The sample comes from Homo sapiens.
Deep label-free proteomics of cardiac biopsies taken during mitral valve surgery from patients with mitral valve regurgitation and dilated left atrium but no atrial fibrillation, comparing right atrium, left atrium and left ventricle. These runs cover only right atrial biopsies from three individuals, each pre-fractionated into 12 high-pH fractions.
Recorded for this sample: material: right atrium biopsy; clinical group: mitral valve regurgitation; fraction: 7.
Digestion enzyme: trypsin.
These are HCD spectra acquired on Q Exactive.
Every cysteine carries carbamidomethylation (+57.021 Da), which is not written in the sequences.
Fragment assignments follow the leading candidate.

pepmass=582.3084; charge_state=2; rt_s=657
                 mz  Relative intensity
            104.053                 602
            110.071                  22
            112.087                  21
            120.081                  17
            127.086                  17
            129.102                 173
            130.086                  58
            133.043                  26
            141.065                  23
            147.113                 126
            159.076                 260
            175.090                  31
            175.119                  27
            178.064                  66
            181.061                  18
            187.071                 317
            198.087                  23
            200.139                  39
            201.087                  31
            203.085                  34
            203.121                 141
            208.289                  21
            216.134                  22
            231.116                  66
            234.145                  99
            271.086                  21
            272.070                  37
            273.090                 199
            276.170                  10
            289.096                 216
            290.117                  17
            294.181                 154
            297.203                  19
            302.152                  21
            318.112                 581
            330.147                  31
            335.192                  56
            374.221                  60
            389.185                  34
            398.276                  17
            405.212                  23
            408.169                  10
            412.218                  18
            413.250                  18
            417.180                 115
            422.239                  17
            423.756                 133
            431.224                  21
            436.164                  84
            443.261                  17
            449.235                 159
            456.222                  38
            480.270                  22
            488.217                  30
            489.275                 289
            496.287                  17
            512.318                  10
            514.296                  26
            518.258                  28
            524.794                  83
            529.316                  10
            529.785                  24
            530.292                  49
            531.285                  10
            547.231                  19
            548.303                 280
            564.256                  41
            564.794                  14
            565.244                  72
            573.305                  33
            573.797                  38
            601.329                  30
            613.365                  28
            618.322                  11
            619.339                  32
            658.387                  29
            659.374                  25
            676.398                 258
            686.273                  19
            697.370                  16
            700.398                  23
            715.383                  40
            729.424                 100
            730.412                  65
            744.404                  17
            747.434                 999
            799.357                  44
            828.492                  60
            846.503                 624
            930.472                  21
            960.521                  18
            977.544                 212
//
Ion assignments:
147.113 → y_1+
234.145 → y_2+
335.192 → y_3+
449.235 → y_4+
548.303 → y_5+
676.398 → y_6+
747.434 → y_7+
374.221 → y_7++
846.503 → y_8+
423.756 → y_8++
977.544 → y_9+
489.275 → y_9++
524.794 → y_10++
187.071 → b_2+
318.112 → b_3+
417.180 → b_4+
488.217 → b_5+
715.383 → b_7+
930.472 → b_9+
129.102 → y_1-H2O+
130.086 → y_1-NH3+
216.134 → y_2-H2O+
431.224 → y_4-H2O+
530.292 → y_5-H2O+
658.387 → y_6-H2O+
659.374 → y_6-NH3+
729.424 → y_7-H2O+
730.412 → y_7-NH3+
828.492 → y_8-H2O+
960.521 → y_9-NH3+
480.270 → y_9-H2O++
697.370 → b_7-H2O+
159.076 → a_2+
290.117 → a_3+
389.185 → a_4+
573.305 → precursor-H2O++
573.797 → precursor-NH3++
175.090 → AM-CO internal
200.139 → AK internal
203.085 → AM internal
203.121 → MV-CO internal
231.116 → MV internal
302.152 → AMV internal
398.276 → VAKV internal
413.250 → AKVN internal
443.261 → KVNT internal
104.053 → immonium M
Plausible peptides: {"DAMVAKVNTSK": "confident, 99%"}
Modified residues: none
Theoretical neutral mass: 1162.6016 Da
Precursor error: +0.5 ppm
Intensity explained: 80%
Source protein: Adenylate kinase isoenzyme 1 (AK1, P00568)
Residues: 78-88
Observed mass: 1162.602 Da
Residues whose order the peaks leave open: none